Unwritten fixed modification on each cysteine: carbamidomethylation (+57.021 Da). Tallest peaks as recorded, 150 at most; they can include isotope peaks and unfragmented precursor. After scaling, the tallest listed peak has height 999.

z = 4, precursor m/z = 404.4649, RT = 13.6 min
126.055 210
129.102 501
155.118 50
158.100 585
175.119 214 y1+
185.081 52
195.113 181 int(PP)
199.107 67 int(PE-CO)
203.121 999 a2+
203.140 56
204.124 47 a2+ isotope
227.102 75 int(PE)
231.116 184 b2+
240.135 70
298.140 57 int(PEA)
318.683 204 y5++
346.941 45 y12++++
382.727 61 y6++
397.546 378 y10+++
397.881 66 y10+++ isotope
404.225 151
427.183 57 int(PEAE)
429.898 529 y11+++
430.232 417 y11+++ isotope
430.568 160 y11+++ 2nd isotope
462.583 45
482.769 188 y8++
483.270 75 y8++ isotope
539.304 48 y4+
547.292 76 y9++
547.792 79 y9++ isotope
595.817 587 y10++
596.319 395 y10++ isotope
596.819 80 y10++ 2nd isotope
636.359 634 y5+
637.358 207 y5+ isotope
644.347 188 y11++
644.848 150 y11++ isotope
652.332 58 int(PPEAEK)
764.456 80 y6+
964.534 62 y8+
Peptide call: MVPPPEAEKPQHVR
Certainty: very strong
Calculated monoisotopic mass: 1613.8348 Da
Matched intensity: 79%
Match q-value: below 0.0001
Source protein: Iron-sulfur cluster carrier protein (CCNA_02180, A0A0H3CBE0)
Location: 103-116
Species: Caulobacter vibrioides
Measured neutral mass: 1613.830 Da

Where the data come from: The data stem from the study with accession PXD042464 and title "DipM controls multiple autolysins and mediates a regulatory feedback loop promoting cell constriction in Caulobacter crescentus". This sample is of Caulobacter vibrioides origin. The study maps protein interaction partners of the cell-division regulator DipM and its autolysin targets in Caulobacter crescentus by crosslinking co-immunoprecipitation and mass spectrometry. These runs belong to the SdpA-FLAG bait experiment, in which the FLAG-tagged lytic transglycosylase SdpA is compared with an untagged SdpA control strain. Protease: trypsin. Measured on Q Exactive Plus (HCD).